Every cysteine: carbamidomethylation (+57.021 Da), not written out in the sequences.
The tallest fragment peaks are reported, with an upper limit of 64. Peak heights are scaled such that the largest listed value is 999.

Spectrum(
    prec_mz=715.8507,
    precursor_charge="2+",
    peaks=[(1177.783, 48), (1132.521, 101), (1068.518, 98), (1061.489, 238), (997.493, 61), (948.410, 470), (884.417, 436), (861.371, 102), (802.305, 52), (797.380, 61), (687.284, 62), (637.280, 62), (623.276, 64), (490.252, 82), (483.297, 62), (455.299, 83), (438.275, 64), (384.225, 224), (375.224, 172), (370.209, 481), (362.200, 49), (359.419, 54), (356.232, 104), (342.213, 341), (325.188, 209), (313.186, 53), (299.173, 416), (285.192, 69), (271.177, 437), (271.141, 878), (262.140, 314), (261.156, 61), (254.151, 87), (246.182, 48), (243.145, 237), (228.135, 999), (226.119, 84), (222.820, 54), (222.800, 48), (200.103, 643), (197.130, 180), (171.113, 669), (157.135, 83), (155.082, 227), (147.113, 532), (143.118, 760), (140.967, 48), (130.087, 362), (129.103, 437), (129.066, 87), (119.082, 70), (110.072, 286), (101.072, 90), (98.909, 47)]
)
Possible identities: {"VAGAAISSHM(ox)DIDK": "99%"}
Modified residues: oxidation on M10 | Formula: C59H99N17O22S | Calculated mass: 1429.6871 Da | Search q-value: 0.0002 | Species: Sordaria macrospora
Ions assigned: int(AG-CO) 101.072 | H immonium 110.072 | int(AG) 129.066 | y(1)-H2O 129.103 | y(1)-NH3 130.087 | a(2) 143.118 | y(1) 147.113 | b(2) 171.113 | int(AGA) 200.103 | b(3) 228.135 | y(2) 262.140 | int(AGAA) 271.141 | a(4) 271.177 | b(4) 299.173 | int(GAAI) 313.186 | a(5) 342.213 | b(5) 370.209 | y(3) 375.224 | a(6) 455.299 | b(6) 483.297 | y(4) 490.252 | y(5) 637.280 | y(7)-CH4SO 797.380 | y(7) 861.371 | y(8)-CH4SO 884.417 | y(8) 948.410 | y(9)-CH4SO 997.493 | y(9) 1061.489 | y(10) 1132.521

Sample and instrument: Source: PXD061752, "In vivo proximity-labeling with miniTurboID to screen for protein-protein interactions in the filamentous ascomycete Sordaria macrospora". Source organism: Sordaria macrospora. Enzyme: trypsin. These spectra were measured on Q Exactive HF. Charge deconvolution was applied to those fragments whose charge was readable.